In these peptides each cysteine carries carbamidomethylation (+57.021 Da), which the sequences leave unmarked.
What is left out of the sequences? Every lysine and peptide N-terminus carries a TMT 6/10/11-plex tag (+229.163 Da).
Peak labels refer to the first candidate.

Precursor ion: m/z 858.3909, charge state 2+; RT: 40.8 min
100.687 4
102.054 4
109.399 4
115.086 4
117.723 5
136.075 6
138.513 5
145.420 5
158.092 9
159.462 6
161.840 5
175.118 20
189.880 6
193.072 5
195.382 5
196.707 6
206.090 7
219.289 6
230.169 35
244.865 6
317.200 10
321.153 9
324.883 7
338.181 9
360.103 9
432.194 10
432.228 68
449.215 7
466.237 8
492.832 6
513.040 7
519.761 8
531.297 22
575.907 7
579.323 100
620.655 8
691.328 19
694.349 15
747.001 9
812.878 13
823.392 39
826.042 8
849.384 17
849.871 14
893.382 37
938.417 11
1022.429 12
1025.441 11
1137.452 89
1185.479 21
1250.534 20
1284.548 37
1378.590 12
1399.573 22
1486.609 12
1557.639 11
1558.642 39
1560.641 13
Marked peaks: 579.323 y4; 1137.452 b8; 432.228 b2; 823.392 y6; 893.382 b6; 1284.548 y10; 230.169 tag ion; 531.297 b3; 1399.573 y11; 1185.479 y9; 1250.534 b9; 175.118 y1; 691.328 b4; 849.384 precursor-18^2+; 694.349 y5; 849.871 precursor-17^2+; 1378.590 b10; 1022.429 b7; 1025.441 y8; 938.417 y7; 317.200 b1; 158.092 y1-17; 360.103 int DED; 338.181 y2; 321.153 y2-17; 466.237 y3; 449.215 y3-17; 136.075 Y immonium; 102.054 E immonium
Shortlist:
  SDVCSDEDLQYR (prob. 0.99)
Mods: only the fixed ones
Precursor mass error: +0.1 ppm
Explained intensity: 75%
Backbone bonds with an ion: 11 of 11
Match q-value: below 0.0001
From protein: enoyl-CoA hydratase (HADHA, A0ABI7XMS2)
Protein positions: 665-676
Protein's organism: Felis catus
Precursor neutral mass: 1714.767 Da

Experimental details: The analysed material came from Felis catus. Experimental condition: material: kidney cortex. The proteins underwent trypsin digestion. Analysis was carried out on Orbitrap Fusion Lumos.